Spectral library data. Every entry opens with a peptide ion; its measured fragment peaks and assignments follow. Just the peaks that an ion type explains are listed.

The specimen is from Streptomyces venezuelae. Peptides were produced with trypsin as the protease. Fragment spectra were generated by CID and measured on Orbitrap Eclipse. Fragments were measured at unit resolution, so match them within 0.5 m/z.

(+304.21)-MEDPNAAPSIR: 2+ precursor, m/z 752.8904
436.3: 30 <b1>; 455.3: 30 <y4-NH3>; 472.4: 40 <y4>; 543.4: 18 <y5>; 565.3: 36 <b2>; 680.4: 805 <b3>
744.2: 46 <parent-H2O(2+)>; 825.6: 999 <y8>; 826.5: 40 <y8 isotope>; 940.6: 41 <y9>; 962.5: 29 <b6>; 1033.6: 91 <b7>
1069.6: 41 <y10>; 1330.7: 20 <b10>
Est. probability: 0.99

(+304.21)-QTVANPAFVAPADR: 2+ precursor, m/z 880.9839
433.4: 346 <b1>; 458.3: 422 <y4>; 529.3: 385 <y5>; 534.4: 259 <b2>; 605.5: 126 <a3>; 615.4: 123 <b3-H2O>
628.4: 242 <y6>; 633.5: 444 <b3>; 704.5: 492 <b4>; 775.5: 221 <y7>; 818.6: 918 <b5>; 819.5: 106 <b5 isotope>
846.6: 94 <y8>; 872.2: 999 <parent-H2O(2+)>; 943.6: 926 <y9>; 986.7: 237 <b7>; 1057.6: 503 <y10>; 1128.7: 885 <y11>
1133.7: 310 <b8>; 1227.8: 381 <y12>; 1232.8: 646 <b9>; 1303.9: 792 <b10>; 1328.8: 946 <y13>; 1329.7: 82 <y13 isotope>
1587.0: 679 <b13>; 1587.9: 99 <b13 isotope>
Est. probability: 0.99